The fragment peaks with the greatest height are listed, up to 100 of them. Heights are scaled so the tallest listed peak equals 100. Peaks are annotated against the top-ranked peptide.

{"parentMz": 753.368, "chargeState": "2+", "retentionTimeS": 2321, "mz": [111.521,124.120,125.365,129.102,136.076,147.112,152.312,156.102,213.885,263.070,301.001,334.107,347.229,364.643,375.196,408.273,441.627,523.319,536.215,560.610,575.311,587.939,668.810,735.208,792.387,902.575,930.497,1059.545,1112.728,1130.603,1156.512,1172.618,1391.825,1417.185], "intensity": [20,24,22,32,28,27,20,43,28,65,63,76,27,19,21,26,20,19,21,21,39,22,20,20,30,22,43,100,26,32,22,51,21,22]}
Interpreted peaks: 263.070 [b2], 334.107 [b3], 375.196 [y3], 575.311 [y4], 930.497 [y7], 1059.545 [y8], 1172.618 [y9]
Best match: M(ox)DALENQLK(lac)EAR, fairly confident
Modified residues: oxidation on M1 and lactylation on K9
Chemical formula: C61H104N18O24S
Share of listed intensity explained: 36%
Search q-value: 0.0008
Residues the ladder does not order: M1-D2, N6-L8, E10-R12

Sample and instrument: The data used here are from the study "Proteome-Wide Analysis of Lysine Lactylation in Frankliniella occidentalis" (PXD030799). The sample derives from Frankliniella sp. BIOUG14947-G11. Enzyme used for proteolysis: trypsin. Data were collected with HCD fragmentation on Q Exactive HF.